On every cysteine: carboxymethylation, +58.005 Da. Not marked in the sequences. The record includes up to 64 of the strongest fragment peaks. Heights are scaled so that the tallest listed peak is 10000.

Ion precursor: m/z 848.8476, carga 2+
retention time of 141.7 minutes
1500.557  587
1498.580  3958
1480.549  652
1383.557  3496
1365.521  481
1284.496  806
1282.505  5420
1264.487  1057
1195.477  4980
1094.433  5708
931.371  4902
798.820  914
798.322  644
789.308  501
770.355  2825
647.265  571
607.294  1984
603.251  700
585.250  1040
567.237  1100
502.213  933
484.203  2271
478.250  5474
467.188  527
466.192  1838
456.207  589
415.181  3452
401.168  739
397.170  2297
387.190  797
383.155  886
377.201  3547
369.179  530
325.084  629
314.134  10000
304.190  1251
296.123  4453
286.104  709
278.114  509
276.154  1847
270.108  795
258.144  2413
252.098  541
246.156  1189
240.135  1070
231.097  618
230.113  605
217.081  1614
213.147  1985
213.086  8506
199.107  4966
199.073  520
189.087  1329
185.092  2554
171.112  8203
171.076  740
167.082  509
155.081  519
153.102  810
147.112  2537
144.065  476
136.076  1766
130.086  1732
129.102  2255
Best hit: TPDTSTYCYETTEK
P(correct): 99%
Chemical formula: C71H105N15O31S | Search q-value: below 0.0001 | Protein: Microtubule associated protein 1B (MAP1B, F6RH40) | Species: Callithrix jacchus | Precursor neutral mass: 1695.681 Da | Order taken from the database: none
Marked peaks: b3 (314.134), internal PD (213.086), a2 (171.112), y8 (1094.433), y4 (478.250), y10 (1282.505), y9 (1195.477), b2 (199.107), y7 (931.371), b3-18 (296.123), y12 (1498.580), y3 (377.201), y11 (1383.557), b4 (415.181), y6 (770.355), internal PD-28 (185.092), y1 (147.112), y2-18 (258.144), b4-18 (397.170), b5-18 (484.203), y1-18 (129.102), y5 (607.294), y2 (276.154), y7(2+) (466.192), imm Y (136.076), y1-17 (130.086), internal DT (217.081), internal TS (189.087), b6-18 (585.250), b5 (502.213), y13(2+) M+1 (798.820), a4 (387.190), internal TS-18 (171.076), internal PDTS (401.168), y13(2+) (798.322), internal YC (325.084), internal ET (231.097), internal DT-18 (199.073)

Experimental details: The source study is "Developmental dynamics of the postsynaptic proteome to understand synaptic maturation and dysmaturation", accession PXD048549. The study's record names Callithrix jacchus and Mus musculus. Postsynaptic density purified by differential and sucrose gradient centrifugation; reduction, carboxymethylation, desalting, trypsin digestion; nano-LC C18 250 min gradient on Q Exactive HF-X, positive mode, top-10 data-dependent acquisition, label-free quantification. The sample: health: normal; time: adult; extract: postsynaptic density fraction. The peptides come from proteins digested with trypsin. Fragmentation was carried out by HCD, with Q Exactive HF-X as the instrument.